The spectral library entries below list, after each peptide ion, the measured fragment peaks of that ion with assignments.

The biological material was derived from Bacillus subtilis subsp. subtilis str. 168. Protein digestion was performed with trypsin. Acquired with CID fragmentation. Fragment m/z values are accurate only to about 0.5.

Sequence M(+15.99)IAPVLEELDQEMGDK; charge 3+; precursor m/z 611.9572
- 319.2 39% y3+
- 332.2 22% b3+
- 345.3 12%
- 355.1 55%
- 356.1 49%
- 357.1 28%
- 383.3 11%
- 385.8 18%
- 418.4 14%
- 429.2 20% b4+
- 450.2 37% y4+
- 468.2 16% y8++
- 471.3 18%
- 475.3 14%
- 479.4 12%
- 480.5 22%
- 481.4 12%
- 487.1 16%
- 488.1 12%
- 495.8 12%
- 496.4 19%
- 497.3 11%
- 498.3 16%
- 499.4 13%
- 504.6 12%
- 506.6 61% b9++
- 507.3 23%
- 511.9 21%
- 515.4 14%
- 524.0 15%
- 528.4 33% b5+
- 532.8 17% y9++
- 537.4 13%
- 540.3 18%
- 541.4 13%
- 545.6 22%
- 546.5 28%
- 547.5 27%
- 551.6 14%
- 552.6 14%
- 560.5 26%
- 567.4 22%
- 569.7 33%
- 572.1 18%
- 576.6 69%
- 577.7 33%
- 579.3 49% y5+
- 580.4 27%
- 583.4 21%
- 584.4 25%
- 585.7 20%
- 588.4 17%
- 589.4 15%
- 593.4 59%
- 594.3 66%
- 595.5 43%
- 596.4 15%
- 599.0 27%
- 600.1 35%
- 602.2 92%
- 603.0 100%
- 638.7 18%
- 641.2 65%
- 658.2 15%
- 659.3 17%
- 661.6 19%
- 667.1 13%
- 675.5 11%
- 679.3 17%
- 690.0 15%
- 690.7 15%
- 692.9 61% b12++
- 706.0 11%
- 707.4 31% y6+
- 710.9 12%
- 719.4 14%
- 721.5 13%
- 745.0 12%
- 749.4 18%
- 753.6 15%
- 754.4 17%
- 770.5 38% b7+
- 778.6 12%
- 794.5 13%
- 796.5 12%
- 798.5 17%
- 802.0 21%
- 804.5 33%
- 805.4 12%
- 807.9 13%
- 822.3 93% y7+
- 823.3 13% y7+ M+1
- 867.2 14%
- 899.5 81% b8+
- 917.6 16%
- 935.5 38% y8+
- 1012.7 15%
- 1053.5 13%
- 1064.6 13% y9+
- 1127.7 12%
Confidence in the match: 0.99

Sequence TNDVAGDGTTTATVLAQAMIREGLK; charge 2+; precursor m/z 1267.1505
- 474.4 4%
- 587.5 3%
- 602.5 14% y5+
- 673.3 4% b7+
- 699.0 4%
- 711.2 4%
- 715.5 10% y6+
- 716.7 3% y6+ M+1
- 727.4 4%
- 830.6 3%
- 831.5 3% b9+
- 846.6 20% y7+
- 847.6 8% y7+ M+1
- 896.4 3%
- 899.7 7%
- 900.6 4%
- 913.6 4%
- 914.4 5% b10-H2O+
- 917.6 29% y8+
- 918.6 18% y8+ M+1
- 919.6 4%
- 922.3 13% y18-H2O++
- 923.2 4%
- 931.2 100% y18++
- 932.1 18%
- 971.7 3%
- 988.6 9% y19++
- 989.5 7%
- 998.4 5%
- 999.7 4%
- 1008.8 5%
- 1015.5 4% b11-H2O+
- 1017.0 9% y20++
- 1017.8 12%
- 1027.7 7% y9-H2O+
- 1028.7 7% y9-NH3+
- 1043.9 5%
- 1044.9 4%
- 1045.7 26% y9+
- 1046.7 14% y9+ M+1
- 1052.9 22% y21++
- 1055.2 3%
- 1066.7 3%
- 1083.7 4%
- 1093.4 9% y22-H2O++
- 1098.8 6% y10-H2O+
- 1099.7 3%
- 1102.1 42% y22++
- 1102.8 45%
- 1116.8 45% y10+
- 1117.7 25% y10+ M+1
- 1118.8 5%
- 1129.9 3%
- 1150.8 5%
- 1159.9 13% y23++
- 1160.9 4%
- 1170.7 6%
- 1185.6 4%
- 1187.6 6% b13-H2O+
- 1213.0 4%
- 1215.2 4%
- 1216.5 5%
- 1222.6 4%
- 1227.9 7%
- 1229.7 53% y11+
- 1230.8 28% y11+ M+1
- 1231.8 12%
- 1236.4 10%
- 1237.4 7%
- 1239.0 5%
- 1240.4 6%
- 1245.5 18%
- 1246.4 8%
- 1248.7 9%
- 1249.6 22%
- 1250.5 13%
- 1286.6 6% b14-H2O+
- 1328.9 24% y12+
- 1330.0 11% y12+ M+1
- 1372.9 4%
- 1382.5 4%
- 1399.9 6%
- 1413.0 4% y13-NH3+
- 1429.9 30% y13+
- 1430.9 16% y13+ M+1
- 1432.0 7%
- 1501.0 20% y14+
- 1502.0 11% y14+ M+1
- 1502.8 5%
- 1587.9 4%
- 1601.9 19% y15+
- 1602.9 16% y15+ M+1
- 1703.1 13% y16+
- 1704.1 12% y16+ M+1
- 1806.2 3%
- 1861.1 23% y18+
- 1862.1 19% y18+ M+1
- 1863.1 9%
- 1887.1 4%
- 1976.1 5% y19+
Confidence in the match: 0.99

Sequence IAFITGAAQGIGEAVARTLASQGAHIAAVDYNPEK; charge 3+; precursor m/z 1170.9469
- 650.4 32% y5+
- 765.5 19% y6+
- 854.3 15%
- 936.6 10%
- 988.8 11%
- 989.9 13%
- 1006.5 38% y9+
- 1007.5 21% y9+ M+1
- 1008.6 11%
- 1021.8 21%
- 1023.3 19%
- 1057.1 27%
- 1079.3 12%
- 1086.9 14%
- 1096.9 23%
- 1097.8 16%
- 1106.5 15%
- 1110.1 36%
- 1113.9 11%
- 1118.4 24%
- 1119.5 28% y10+
- 1121.8 12%
- 1127.7 17%
- 1129.7 13%
- 1130.9 15%
- 1134.1 16%
- 1135.0 16%
- 1137.9 10%
- 1139.0 14%
- 1141.9 29% y22++
- 1142.8 17%
- 1143.8 13%
- 1145.0 20%
- 1145.8 13%
- 1149.1 10%
- 1150.2 26%
- 1152.7 14%
- 1153.7 20%
- 1197.1 31%
- 1197.8 13%
- 1207.3 17%
- 1224.2 15%
- 1230.7 11%
- 1234.9 46% y24++
- 1235.8 22%
- 1240.1 12%
- 1253.4 41% b26++
- 1254.6 14%
- 1256.7 16% y11+
- 1280.7 10%
- 1287.6 13%
- 1289.0 33% b27++
- 1289.9 10%
- 1291.5 15% y25++
- 1312.3 16%
- 1317.8 16%
- 1318.8 19%
- 1320.3 100%
- 1321.5 17%
- 1324.4 16% b28++
- 1325.2 11%
- 1329.8 17%
- 1337.9 10%
- 1339.1 19%
- 1348.4 15%
- 1352.7 12%
- 1367.5 11%
- 1374.1 28%
- 1375.0 35%
- 1376.1 18%
- 1383.7 19% y27++
- 1384.7 44% y13+
- 1386.7 12%
- 1401.1 11%
- 1419.6 57% y28++
- 1420.5 33%
- 1423.7 12%
- 1426.7 11%
- 1430.8 10%
- 1431.8 75%
- 1432.8 29%
- 1446.8 17%
- 1455.4 41%
- 1456.2 10%
- 1474.4 12%
- 1475.3 17%
- 1483.6 75% y30++
- 1484.6 54%
- 1496.0 18%
- 1500.1 12%
- 1525.7 17%
- 1534.1 86% y31++
- 1535.1 70%
- 1570.3 40% b32++
- 1571.1 39%
- 1590.7 18% y32++
- 1591.7 11%
- 1640.1 11%
- 1664.2 11% y33++
- 1683.2 12% b34++
Confidence in the match: 0.99